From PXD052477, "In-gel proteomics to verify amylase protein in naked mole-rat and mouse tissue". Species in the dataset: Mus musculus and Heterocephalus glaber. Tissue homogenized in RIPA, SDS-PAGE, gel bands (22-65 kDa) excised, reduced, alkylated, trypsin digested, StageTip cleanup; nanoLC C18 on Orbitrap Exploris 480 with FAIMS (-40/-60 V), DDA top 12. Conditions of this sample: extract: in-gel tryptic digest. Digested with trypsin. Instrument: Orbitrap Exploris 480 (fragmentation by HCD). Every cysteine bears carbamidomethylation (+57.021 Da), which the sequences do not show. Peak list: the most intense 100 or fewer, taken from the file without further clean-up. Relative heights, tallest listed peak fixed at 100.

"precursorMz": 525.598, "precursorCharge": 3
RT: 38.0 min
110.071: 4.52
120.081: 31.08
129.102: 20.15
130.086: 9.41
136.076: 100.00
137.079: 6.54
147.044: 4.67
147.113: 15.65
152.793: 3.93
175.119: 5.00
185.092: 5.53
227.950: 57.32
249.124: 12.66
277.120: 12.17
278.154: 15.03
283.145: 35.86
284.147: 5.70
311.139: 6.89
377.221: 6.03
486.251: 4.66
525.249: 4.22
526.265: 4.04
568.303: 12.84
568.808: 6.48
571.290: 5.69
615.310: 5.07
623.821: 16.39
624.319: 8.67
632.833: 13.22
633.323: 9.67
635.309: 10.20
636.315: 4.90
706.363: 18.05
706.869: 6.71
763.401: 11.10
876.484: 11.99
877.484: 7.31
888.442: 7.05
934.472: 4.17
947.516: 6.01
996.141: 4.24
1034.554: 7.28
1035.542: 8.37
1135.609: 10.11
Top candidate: YFETSALKEEVMK, 99%
Calculated mass: 1573.7698 Da
Intensity explained: 76%
Stretches of unproven order: none
Fragment assignments: immonium Y (136.08), a2 (283.15), immonium F (120.08), y1-H2O (129.10), y12++ (706.36), y11-H2O++ (623.82), y1 (147.11), y2 (278.15), y11++ (632.83), y10++ (568.30), int FE-CO (249.12), int FE (277.12), y7 (876.48), y6 (763.40), y5 (635.31), y10 (1135.61), y1-NH3 (130.09), y11-H2O++ isotope (624.32), y7 isotope (877.48), y9 (1034.55), b2 (311.14), y12++ isotope (706.87), immonium Y isotope (137.08), y10++ isotope (568.81), y3 (377.22), y8 (947.52), a2 isotope (284.15), y5 isotope (636.32)